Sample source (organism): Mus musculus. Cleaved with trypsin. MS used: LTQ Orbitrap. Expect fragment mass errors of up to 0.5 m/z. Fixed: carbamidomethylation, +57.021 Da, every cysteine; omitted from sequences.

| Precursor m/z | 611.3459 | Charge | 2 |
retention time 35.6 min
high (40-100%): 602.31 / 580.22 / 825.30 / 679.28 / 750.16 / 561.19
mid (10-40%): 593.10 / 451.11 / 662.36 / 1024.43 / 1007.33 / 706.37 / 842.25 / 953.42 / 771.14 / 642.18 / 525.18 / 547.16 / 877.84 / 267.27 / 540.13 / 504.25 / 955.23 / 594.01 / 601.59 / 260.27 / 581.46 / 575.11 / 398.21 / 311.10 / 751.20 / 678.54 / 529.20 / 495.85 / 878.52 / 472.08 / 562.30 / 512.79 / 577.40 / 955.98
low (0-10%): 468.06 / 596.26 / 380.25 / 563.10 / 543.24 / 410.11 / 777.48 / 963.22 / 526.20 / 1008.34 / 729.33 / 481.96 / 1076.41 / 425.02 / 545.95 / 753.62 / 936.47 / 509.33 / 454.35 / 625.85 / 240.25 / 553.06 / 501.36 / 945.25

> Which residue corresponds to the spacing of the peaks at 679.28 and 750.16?
The distance between the peaks is 70.88, which fits the residue mass of alanine (A), 71.04.

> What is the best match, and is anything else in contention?
LTEQAVEAINK[+6.0201] (confidence 0.99)

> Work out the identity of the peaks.
precursor-H2O²⁺ = 602.31 | y5 = 580.22 | y6 = 679.28 | y7 = 750.16 | y4 = 451.11 | y9 = 1007.33 | b8 = 842.25 | b7 = 771.14 | b6 = 642.18 | b5-H2O = 525.18 | y9²⁺ = 504.25 | b9 = 955.23 | y7 13C = 751.20 | y8 = 878.52 | b4 = 472.08 | y3 = 380.25 | b5 = 543.24 | b5-H2O 13C = 526.20 | y9 13C = 1008.34